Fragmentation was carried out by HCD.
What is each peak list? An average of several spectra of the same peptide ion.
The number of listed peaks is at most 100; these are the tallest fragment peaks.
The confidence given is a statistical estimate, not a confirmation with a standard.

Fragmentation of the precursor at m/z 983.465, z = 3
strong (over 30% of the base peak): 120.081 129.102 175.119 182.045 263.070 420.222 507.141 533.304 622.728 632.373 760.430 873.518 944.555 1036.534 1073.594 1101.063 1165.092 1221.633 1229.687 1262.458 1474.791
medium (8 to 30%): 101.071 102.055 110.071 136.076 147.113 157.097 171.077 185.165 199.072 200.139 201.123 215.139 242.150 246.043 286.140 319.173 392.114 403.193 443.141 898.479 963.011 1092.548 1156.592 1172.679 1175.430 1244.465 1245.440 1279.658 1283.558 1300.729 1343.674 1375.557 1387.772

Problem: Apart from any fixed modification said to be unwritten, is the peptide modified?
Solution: Yes, list oxidation on M2 and a sodium ion in place of a proton on E9.

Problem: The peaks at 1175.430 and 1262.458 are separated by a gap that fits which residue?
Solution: The difference is 87.028, which corresponds to serine (S), residue mass 87.032.

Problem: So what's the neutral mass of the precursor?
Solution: Computed: 2947.373 Da. Method: (m/z − 1.00728) × 3.

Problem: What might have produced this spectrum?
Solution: DM(ox)EDLQEFESLVSSAGVEALQVITGSR with a sodium ion in place of a proton (+21.982 Da) (unlocalised) (99%)

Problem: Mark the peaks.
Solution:
- y1, 175.119
- y3, 319.173
- y4, 420.222
- y5, 533.304
- y6, 632.373
- y7, 760.430
- y8, 873.518
- y9, 944.555
- y10, 1073.594
- y11, 1172.679
- y12, 1229.687
- y13, 1300.729
- y14, 1387.772
- y15, 1474.791
- y19²⁺, 963.011
- y20²⁺, 1036.534
- y21²⁺, 1101.063
- y22²⁺, 1165.092
- y23²⁺, 1221.633
- y25²⁺, 1343.674
- b2, 263.070
- b3, 392.114
- b4, 507.141
- b9, 1175.430
- b10, 1262.458
- b11, 1375.557
- y4-NH3, 403.193
- y21-NH3²⁺, 1092.548
- y22-NH3²⁺, 1156.592
- b2-CH4SO, 199.072
- b4-CH4SO, 443.141
- b10-H2O, 1244.465
- b10-NH3, 1245.440
- internal GV-CO, 129.102
- internal GV, 157.097
- internal SL, 201.123
- internal IT, 215.139
- internal LQ, 242.150
- internal GVE, 286.140
- imm(Q), 101.071
- imm(E), 102.055
- imm(F), 120.081